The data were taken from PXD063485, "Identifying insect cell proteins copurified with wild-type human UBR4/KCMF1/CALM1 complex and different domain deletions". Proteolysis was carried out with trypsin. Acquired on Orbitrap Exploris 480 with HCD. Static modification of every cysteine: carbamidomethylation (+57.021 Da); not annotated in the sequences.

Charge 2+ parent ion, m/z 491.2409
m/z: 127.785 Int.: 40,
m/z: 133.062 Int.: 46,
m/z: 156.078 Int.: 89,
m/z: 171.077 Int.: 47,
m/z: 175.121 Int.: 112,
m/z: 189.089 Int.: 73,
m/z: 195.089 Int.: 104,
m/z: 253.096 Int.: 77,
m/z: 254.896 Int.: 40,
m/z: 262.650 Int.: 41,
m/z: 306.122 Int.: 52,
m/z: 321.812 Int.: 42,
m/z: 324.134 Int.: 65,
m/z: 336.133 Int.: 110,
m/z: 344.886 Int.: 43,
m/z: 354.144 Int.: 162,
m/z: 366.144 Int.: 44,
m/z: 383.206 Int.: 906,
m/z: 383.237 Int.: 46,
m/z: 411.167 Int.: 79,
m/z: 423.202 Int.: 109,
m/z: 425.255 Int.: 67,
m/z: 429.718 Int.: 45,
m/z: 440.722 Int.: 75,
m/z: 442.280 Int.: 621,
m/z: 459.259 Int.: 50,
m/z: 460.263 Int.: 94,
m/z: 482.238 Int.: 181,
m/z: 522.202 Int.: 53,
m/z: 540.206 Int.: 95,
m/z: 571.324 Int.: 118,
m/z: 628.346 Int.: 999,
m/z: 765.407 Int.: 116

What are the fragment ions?
175.121 y1 | 189.089 a2 | 195.089 internal HG | 253.096 internal DH | 306.122 internal HGE-18 | 324.134 internal HGE | 336.133 b3-18 | 354.144 b3 | 383.206 y7^2 | 411.167 b4 | 425.255 y4-17 | 440.722 y8^2 | 442.280 y4 | 482.238 prec-18^2 | 522.202 b5-18 | 540.206 b5 | 571.324 y5 | 628.346 y6 | 765.407 y7

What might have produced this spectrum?
TDHGEPLGR (prob. 99%)

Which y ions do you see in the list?
y1, y4, y5, y6, y7 and y8.